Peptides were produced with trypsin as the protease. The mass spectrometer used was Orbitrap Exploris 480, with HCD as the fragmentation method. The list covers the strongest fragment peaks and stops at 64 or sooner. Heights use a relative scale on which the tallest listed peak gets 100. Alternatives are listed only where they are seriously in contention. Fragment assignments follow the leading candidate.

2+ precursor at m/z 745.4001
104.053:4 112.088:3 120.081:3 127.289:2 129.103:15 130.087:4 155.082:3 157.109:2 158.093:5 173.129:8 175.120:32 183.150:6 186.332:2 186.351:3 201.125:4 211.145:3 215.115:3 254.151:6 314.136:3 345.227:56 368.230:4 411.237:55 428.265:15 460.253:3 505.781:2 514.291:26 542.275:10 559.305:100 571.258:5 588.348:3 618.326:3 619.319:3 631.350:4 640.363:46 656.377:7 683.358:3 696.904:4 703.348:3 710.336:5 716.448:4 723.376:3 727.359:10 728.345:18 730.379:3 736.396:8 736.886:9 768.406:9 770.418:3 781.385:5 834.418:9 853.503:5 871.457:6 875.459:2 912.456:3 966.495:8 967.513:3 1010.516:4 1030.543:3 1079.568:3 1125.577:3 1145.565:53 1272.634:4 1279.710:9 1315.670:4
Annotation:
345.227 → y(3)
1145.565 → b(10)
175.120 → y(1)
514.291 → y(9)²⁺
834.418 → b(7)
736.886 → precursor-NH3²⁺
736.396 → precursor-H2O²⁺
173.129 → a(2)
656.377 → y(6)
871.457 → y(8)
158.093 → y(1)-NH3
1315.670 → b(12)
1272.634 → y(11)-NH3
201.125 → b(2)
703.348 → b(6)-NH3
120.081 → immonium F
1125.577 → y(10)-NH3
770.418 → y(7)
215.115 → y(2)-NH3
619.319 → b(5)
460.253 → y(4)
112.088 → immonium R-NH3
1030.543 → b(9)
157.109 → y(1)-H2O
505.781 → y(9)-NH3²⁺
Top candidate: SIFDRTNPVDIGR
Posterior probability: 99%
Intensity explained: 40%
Cleavages seen: 8 of 12
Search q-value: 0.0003
From protein: Exopolyphosphatase (C3Y92_16750, A0A4P6HQ17)
Residues: 254-266
Stretches of unproven order: S1-I2, F3-D4, P8-V9, I11-G12